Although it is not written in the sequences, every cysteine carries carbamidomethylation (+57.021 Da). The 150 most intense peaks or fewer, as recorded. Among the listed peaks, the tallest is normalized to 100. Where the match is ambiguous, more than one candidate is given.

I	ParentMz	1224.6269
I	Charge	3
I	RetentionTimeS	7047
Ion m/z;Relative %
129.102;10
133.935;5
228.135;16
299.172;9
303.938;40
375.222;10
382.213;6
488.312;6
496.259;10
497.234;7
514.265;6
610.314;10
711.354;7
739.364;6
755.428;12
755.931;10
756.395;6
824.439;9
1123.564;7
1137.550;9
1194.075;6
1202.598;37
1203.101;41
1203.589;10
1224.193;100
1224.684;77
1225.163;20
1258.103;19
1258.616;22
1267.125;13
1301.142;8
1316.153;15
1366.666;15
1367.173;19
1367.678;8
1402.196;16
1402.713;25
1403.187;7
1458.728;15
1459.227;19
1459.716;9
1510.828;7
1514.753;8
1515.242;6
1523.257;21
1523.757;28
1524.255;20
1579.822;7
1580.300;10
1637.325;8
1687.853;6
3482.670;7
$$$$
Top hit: LNATNIELATVQPGQNFHMFTKEELEEVIKDI
Confidence: fairly confident
Mods: none
Calculated monoisotopic mass: 3670.8553 Da
Precursor error: +1.0 ppm
Matched intensity: 51%
Bond coverage: 11 of 31
Source protein: Proteasome subunit alpha type-5 (Psma5, Q9Z2U1)
Protein positions: 210-241
Precursor neutral mass: 3670.859 Da
Order not fixed by the main ion series: L1-N2, T4-N5, V11-Q12, P13-V28, K30-I32
Assigned peaks: 228.135: b2, 299.172: b3, 375.222: y3, 382.213: b4-H2O, 488.312: y4, 496.259: b5-H2O, 497.234: b5-NH3, 514.265: b5, 610.314: b6-NH3, 739.364: b7-NH3, 756.395: b7, 1194.075: y20-NH3++, 1202.598: y20++, 1203.101: y20++ iso1, 1258.103: y21-NH3++, 1258.616: y21-NH3++ iso1, 1316.153: y22++, 1366.666: y23++, 1367.173: y23++ iso1, 1367.678: y23++ iso2, 1402.196: y24++, 1458.728: y25++, 1459.227: y25++ iso1, 1459.716: y25++ iso2, 1514.753: y26-NH3++, 1515.242: y26-NH3++ iso1, 1523.257: y26++, 1523.757: y26++ iso1, 1524.255: y26++ iso2, 1579.822: y27++

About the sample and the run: Taxon: Mus musculus. Conditions of this sample: genotype: wild type; health: healthy. The proteins underwent trypsin digestion. The instrument in this experiment was Q Exactive HF-X; ions were fragmented by HCD.